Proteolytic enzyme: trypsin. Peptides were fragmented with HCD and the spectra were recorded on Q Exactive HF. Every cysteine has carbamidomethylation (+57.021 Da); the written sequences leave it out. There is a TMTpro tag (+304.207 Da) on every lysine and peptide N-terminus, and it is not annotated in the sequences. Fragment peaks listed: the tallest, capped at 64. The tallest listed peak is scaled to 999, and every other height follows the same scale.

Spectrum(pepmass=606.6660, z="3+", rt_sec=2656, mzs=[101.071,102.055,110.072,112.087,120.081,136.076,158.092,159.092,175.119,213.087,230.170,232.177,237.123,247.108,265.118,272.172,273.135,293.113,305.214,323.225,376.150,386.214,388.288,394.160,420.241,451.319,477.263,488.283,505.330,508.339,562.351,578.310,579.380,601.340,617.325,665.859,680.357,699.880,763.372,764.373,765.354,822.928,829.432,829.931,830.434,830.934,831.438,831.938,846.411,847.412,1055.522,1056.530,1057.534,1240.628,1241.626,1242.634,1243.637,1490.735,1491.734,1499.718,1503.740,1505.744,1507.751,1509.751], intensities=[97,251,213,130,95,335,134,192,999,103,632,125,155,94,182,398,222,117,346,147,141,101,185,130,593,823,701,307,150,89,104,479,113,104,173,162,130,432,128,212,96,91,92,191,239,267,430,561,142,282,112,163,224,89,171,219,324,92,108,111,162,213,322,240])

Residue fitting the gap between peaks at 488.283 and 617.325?
With a residue mass of 129.043, glutamate (E) matches the gap of 129.042.

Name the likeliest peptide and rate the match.
N[+0.9840]GKYEEALER (prob. 0.98)

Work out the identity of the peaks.
y1 (175.119); y4 (488.283); y5 (617.325); y9++ (699.880); b1 (420.241); b2 (477.263); b5++ (601.340); b6++ (665.859); y1-NH3 (158.092); immonium E (102.055); immonium R-NH3 (112.087); immonium Y (136.076); cleaved tag (305.214)

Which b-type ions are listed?
b1, b2, b5 and b6.

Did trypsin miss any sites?
1 altogether: after K3.